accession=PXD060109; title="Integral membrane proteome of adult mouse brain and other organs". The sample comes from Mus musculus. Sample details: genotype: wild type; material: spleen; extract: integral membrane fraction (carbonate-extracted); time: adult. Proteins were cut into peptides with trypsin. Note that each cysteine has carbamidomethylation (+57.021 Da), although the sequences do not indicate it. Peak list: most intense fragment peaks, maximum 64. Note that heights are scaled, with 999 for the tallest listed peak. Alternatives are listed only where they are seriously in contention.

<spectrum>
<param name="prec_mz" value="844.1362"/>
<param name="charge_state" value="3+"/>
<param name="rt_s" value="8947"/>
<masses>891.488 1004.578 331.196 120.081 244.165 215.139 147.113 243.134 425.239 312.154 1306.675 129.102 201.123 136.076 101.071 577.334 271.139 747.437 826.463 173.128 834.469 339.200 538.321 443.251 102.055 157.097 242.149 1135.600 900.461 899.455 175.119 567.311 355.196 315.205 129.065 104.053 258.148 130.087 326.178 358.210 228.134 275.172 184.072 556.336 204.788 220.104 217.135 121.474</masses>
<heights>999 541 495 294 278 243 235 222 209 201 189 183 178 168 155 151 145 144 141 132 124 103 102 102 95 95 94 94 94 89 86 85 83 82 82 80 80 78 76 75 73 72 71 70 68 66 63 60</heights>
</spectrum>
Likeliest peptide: EISLLNGVSLVVGNMIGSGIFVSPK
Confidence in the match: 99%
Mods: none
Elemental formula: C114H192N28O34S
Intensity explained: 77%
Protein: Y+L amino acid transporter 2 (Slc7a6, Q8BGK6)
Protein positions: 44-68
Species: Mus musculus
Observed mass: 2529.387 Da
Peak labels:
ion	m/z
y1 +K	147.113
y2 +P	244.165
y3 +S	331.196
y5 +FV	577.334
y7 +GI	747.437
y8 +S	834.469
y9 +G	891.488
y10 +I	1004.578
y11 +M	1135.600
y13 +GN	1306.675
b2 +EI	243.134
b4 +SL	443.251
b5 +L	556.336
b8 +NGV	826.463
y1-H2O	129.102
y1-NH3	130.087
y3-H2O^2+	157.097
b3-H2O	312.154
b4-H2O	425.239
b5-H2O	538.321
a1	102.055
a2	215.139
int(IS-CO)	173.128
int(IS)	201.123
int(LN)	228.134
int(NGV)	271.139
Imm-M	104.053
Imm-F	120.081